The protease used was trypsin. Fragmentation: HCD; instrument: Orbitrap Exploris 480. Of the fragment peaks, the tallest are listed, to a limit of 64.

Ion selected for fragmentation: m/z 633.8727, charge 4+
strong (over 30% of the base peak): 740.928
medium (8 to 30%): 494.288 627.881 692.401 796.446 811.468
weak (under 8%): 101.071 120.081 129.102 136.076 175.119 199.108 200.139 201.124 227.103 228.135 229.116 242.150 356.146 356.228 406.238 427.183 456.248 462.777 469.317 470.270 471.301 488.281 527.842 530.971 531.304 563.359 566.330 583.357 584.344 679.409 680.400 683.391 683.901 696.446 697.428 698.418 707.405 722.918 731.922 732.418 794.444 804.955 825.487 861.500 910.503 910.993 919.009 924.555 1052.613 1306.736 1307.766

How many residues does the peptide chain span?
Residue count: 22.

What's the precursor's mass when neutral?
By the relation M = (m/z − 1.00728) × 4, M is 2531.462 Da.

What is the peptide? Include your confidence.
{"NIKNLLDLQPEEAIAAILRLER": "confident"}

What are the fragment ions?
immonium Q (101.071), y1 (175.119), int. PE-CO (199.108), a2 (200.139), int. LD-CO (201.124), int. PE (227.103), b2 (228.135), int. LD (229.116), int. LQ (242.150), int. PEE (356.146), b3 (356.228), b7 2+ (406.238), int. PEEA (427.183), int. NLLD (456.248), b8 2+ (462.777), int. IKNL (469.317), b4 (470.270), y8 2+ (471.301), y13 3+ (494.288), y9 2+ (527.842), y10 2+ (563.359), b5-NH3 (566.330), b5 (583.357), y11 2+ (627.881), b6-NH3 (679.409), y12-H2O 2+ (683.391), y12 2+ (692.401), b6 (696.446), y13-H2O 2+ (731.922), y13-NH3 2+ (732.418), y13 2+ (740.928), b7-NH3 (794.444), b14 2+ (796.446), y14 2+ (804.955), b7 (811.468), y15 2+ (861.500), y16-NH3 2+ (910.503), y16 2+ (919.009), b8 (924.555), b9 (1052.613)

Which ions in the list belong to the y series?
y1, y8, y9, y10, y11, y12, y13, y14, y15 and y16.

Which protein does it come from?
DNA topoisomerase (ATP-hydrolyzing) (Amuc_1286, B2URM6), residues 610 to 631.

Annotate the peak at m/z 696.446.
m/z 696.446, ion b6, the first 6 residues (NIKNLL), charge 1+.

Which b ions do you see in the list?
b2, b3, b4, b5, b6, b7, b8, b9 and b14.